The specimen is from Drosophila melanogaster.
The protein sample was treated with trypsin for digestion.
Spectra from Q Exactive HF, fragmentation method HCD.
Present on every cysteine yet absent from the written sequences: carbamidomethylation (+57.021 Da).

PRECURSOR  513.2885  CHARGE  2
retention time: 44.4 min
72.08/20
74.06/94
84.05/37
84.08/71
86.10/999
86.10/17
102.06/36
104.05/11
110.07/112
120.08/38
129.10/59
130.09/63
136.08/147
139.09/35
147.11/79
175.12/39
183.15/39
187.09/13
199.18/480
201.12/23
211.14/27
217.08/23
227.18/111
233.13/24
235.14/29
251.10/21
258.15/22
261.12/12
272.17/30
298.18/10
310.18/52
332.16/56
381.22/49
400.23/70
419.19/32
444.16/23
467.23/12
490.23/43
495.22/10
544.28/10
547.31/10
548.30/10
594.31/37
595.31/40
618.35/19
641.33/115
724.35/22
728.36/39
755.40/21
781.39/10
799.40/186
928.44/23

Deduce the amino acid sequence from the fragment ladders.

The neutral mass is 1024.562 Da for the 2+ precursor at m/z 513.2885.

y series, read from the C-terminus, starting from water plus a proton (19.018):
y1 147.11: +128.09 = K
y2 310.18: +163.07 = Y
y3 381.22: +71.04 = A
y4 544.28: +163.06 = Y
y5 641.33: +97.05 = P
y6 728.36: +87.03 = S
y7 799.40: +71.04 = A
The last y ion falls 226.17 short of MH+, which corresponds to tentatively L/I + L/I

That gives [gap 226.17]ASPYAYK; these steps do not settle the rest.

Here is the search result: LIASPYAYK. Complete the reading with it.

- LI: calculated 226.168, observed 226.17
The peptide's calculated mass is 1024.559 Da.

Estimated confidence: very strong
Ion assignments:
84.08 immonium K-NH3
86.10 immonium L/I
129.10 y1-H2O
130.09 y1-NH3
136.08 immonium Y
147.11 y1
199.18 a2
227.18 b2
233.13 internal PY-CO
261.12 internal PY
310.18 y2
332.16 internal PYA
381.22 y3
419.19 internal ASPY
495.22 internal PYAY
544.28 y4
641.33 y5
728.36 y6
781.39 y7-H2O
799.40 y7